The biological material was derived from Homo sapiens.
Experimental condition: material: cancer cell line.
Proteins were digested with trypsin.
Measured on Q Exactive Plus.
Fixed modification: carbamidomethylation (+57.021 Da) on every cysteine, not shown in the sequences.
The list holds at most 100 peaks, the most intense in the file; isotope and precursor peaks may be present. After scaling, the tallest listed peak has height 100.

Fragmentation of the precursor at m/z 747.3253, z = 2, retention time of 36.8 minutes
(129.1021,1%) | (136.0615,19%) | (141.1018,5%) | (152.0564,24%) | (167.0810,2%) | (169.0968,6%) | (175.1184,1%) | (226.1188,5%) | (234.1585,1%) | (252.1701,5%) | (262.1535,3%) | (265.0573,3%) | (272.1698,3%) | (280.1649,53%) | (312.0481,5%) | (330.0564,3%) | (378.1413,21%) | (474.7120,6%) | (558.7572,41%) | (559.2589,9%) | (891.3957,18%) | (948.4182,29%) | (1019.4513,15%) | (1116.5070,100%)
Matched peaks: 175.12 is y1 +R; 272.17 is y2 +P; 891.40 is y8; 948.42 is y9 +G; 474.71 is y9^2; 1019.45 is y10 +A; 1116.51 is y11 +P; 558.76 is y11^2; 265.06 is b2 +S[+79.9663]P; 378.14 is b3 +L; 167.08 is b2-H3PO4; 280.16 is b3-H3PO4; 141.10 is internal PA-CO; 169.10 is internal PA; 226.12 is internal PAG; 559.26 is y11^2 13C
Best candidate: S[+79.9663]PLPAGPSSCTSPR
Reliability: 0.99
Also possible: none
Modifications: phosphorylation on S1
Formula: C58H97N18O24PS
Calculated mass: 1492.6381 Da
Mass error: -1.4 ppm
Cleavages seen: 7 of 13
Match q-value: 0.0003
Protein's organism: Homo sapiens